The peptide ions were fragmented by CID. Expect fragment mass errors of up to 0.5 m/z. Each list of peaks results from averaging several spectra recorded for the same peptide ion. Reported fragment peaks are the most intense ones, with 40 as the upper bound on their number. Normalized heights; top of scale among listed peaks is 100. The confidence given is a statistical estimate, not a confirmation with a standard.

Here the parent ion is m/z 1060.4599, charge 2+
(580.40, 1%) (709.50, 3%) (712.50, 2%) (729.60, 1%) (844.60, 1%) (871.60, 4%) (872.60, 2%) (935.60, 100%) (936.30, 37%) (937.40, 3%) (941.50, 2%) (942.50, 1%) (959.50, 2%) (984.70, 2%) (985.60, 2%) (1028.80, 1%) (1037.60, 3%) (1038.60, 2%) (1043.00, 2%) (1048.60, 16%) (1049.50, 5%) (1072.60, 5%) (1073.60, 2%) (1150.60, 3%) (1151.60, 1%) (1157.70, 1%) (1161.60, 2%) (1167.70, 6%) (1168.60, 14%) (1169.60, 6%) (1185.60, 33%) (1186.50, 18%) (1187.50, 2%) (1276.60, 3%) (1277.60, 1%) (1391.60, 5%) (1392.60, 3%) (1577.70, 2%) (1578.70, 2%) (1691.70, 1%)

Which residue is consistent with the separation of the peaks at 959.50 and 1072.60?
The spacing comes out at 113.10. That corresponds to leucine or isoleucine (L/I), residue mass 113.08.

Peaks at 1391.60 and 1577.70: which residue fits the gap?
The separation is 186.10, consistent with tryptophan (W) at residue mass 186.08.

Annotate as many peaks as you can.
y5 709.50, y7 +PE 935.60, y8 +I 1048.60, y10 +DI 1276.60, y11 +D 1391.60, y12 +W 1577.70, b8 959.50, b9 +I 1072.60, b10 +I 1185.60, b6-NH3 712.50, b10-H2O 1167.70, b10-NH3 1168.60, y8 iso1 1049.50, b9 iso1 1073.60, b10-NH3 iso1 1169.60, b10 iso1 1186.50, y10 iso1 1277.60, y11 iso1 1392.60, y12 iso1 1578.70

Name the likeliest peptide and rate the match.
AEDLNWDDIIPEEEM[+15.9949]ER (99%)